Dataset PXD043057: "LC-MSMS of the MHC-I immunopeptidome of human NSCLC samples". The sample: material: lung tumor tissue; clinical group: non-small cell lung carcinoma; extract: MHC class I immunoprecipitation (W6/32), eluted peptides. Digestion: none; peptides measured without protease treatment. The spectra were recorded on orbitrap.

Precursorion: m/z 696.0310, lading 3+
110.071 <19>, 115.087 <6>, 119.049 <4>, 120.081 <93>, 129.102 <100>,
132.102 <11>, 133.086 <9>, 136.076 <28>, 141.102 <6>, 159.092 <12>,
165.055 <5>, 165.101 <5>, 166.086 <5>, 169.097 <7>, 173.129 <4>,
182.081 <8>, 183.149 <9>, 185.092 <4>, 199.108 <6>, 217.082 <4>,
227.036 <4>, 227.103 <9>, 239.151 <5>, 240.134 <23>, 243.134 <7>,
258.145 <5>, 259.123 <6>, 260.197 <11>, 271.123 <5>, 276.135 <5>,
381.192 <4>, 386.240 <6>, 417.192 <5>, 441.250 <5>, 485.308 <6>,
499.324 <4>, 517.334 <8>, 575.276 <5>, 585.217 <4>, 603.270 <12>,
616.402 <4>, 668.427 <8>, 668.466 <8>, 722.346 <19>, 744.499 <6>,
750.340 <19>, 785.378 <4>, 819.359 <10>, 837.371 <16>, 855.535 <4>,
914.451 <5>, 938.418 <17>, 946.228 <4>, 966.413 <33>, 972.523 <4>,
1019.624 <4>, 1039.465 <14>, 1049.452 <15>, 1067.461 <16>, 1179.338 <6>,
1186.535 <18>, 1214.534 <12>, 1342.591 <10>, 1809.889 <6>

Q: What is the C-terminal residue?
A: L/I = leucine or isoleucine.

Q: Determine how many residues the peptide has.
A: Its length is 16 residues.

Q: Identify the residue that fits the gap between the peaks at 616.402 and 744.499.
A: The match is lysine (K): gap 128.097, residue mass 128.095.

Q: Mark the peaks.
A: 132.102 = y1; 260.197 = y2; 517.334 = y4; 616.402 = y5; 744.499 = y6; 1019.624 = y8; 417.192 = b3; 603.270 = b4; 750.340 = b5; 837.371 = b6; 966.413 = b7; 1067.461 = b8; 1214.534 = b9; 1342.591 = b10; 785.378 = b12^2; 499.324 = y4-H2O; 855.535 = y7-NH3; 271.123 = b2-NH3; 819.359 = b6-H2O; 1049.452 = b8-H2O; 575.276 = a4; 722.346 = a5; 938.418 = a7; 1039.465 = a8; 1186.535 = a9; 217.082 = SE internal; 240.134 = KE-H2O internal; 258.145 = KE internal; 276.135 = FQ internal; 386.240 = KEK internal; 485.308 = KVKE internal; 120.081 = imm(F); 159.092 = imm(W)

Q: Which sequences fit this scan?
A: MREWFSETFQKVKEKL
Conf.: secure

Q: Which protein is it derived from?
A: Apolipoprotein C-I (APOC1, P02654), residues 64 to 79.

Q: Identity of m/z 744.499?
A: The peak at m/z 744.499 is y6: the last 6 residues (KVKEKL), charge 1+.